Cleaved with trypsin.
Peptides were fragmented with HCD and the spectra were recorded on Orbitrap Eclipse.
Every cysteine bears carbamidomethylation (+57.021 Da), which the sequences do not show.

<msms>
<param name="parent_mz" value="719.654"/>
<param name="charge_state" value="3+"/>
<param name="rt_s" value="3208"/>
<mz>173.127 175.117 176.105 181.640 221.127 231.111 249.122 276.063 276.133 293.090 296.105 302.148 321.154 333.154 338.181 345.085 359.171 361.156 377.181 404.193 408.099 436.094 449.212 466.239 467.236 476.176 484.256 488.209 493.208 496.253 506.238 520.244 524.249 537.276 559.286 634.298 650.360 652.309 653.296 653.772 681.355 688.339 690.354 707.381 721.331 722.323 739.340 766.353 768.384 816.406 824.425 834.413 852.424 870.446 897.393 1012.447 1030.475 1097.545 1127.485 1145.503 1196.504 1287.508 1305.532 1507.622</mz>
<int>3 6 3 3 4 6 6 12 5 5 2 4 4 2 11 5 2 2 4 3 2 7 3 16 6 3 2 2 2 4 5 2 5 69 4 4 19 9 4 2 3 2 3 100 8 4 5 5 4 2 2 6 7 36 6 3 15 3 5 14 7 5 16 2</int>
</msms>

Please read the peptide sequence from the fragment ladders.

Precursor m/z 719.654, charge 3+, neutral mass 2155.940 Da.

y series, read from the C-terminus, starting from water plus a proton (19.018):
y1 175.117: +156.099 = R
y2 338.181: +163.064 = Y
y3 466.239: +128.058 = Q
y4 537.276: +71.037 = A
y5 650.360: +113.084 = L/I
y6 707.381: +57.021 = G
y7 870.446: +163.065 = Y
y8 1030.475: +160.029 = C(+57.02)
y9 1145.503: +115.028 = D
y10 1305.532: +160.029 = C(+57.02)
From the last y ion to the intact peptide (MH+): 851.42 = a gap, not read here

Series: b; read from: N-terminus; start: a proton (1.007):
b2 249.122: +248.115 = perhaps F + T (order unknown)
b? 377.181: +128.059 = perhaps Q, or A + G (order unknown)
b? 524.249: +147.068 = F
b? 652.309: +128.060 = Q
b? 739.340: +87.031 = S
b? 852.424: +113.084 = L/I
b? 1012.447: +160.023 = C(+57.02)
b? 1127.485: +115.038 = D
b? 1287.508: +160.023 = C(+57.02)

The steps fix <248.115><128.059>FQSLCDCYGLAQYR, where a mass stands for residues that they leave open. L = Leu or Ile.

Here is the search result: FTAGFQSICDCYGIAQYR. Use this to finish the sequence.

248.115 Da is FT, whose residues add up to 248.116.
128.059 Da is AG, whose residues add up to 128.059.
The peptide's calculated mass is 2155.946 Da.

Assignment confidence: very high, 99%
Annotation: 707.381 (y6); 537.276 (y4); 870.446 (y7); 650.360 (y5); 466.239 (y3); 1305.532 (y10); 1030.475 (y8); 1145.503 (y9); 276.063 (internal CD); 338.181 (y2); 652.309 (b6); 721.331 (b7-H2O); 436.094 (internal CDC); 852.424 (b8); 249.122 (b2); 834.413 (b8-H2O); 175.117 (y1); 231.111 (b2-H2O); 506.238 (b5-H2O); 1127.485 (b10); 739.340 (b7); 1287.508 (b11); 276.133 (internal FQ); 524.249 (b5); 321.154 (y2-NH3); 221.127 (a2); 302.148 (b3-H2O); 496.253 (a5); 634.298 (b6-H2O); 377.181 (b4); 449.212 (y3-NH3); 404.193 (internal AGFQ); 476.176 (internal SICD); 1012.447 (b9); 690.354 (y6-NH3); 333.154 (internal GFQ); 359.171 (b4-H2O); 824.425 (a8)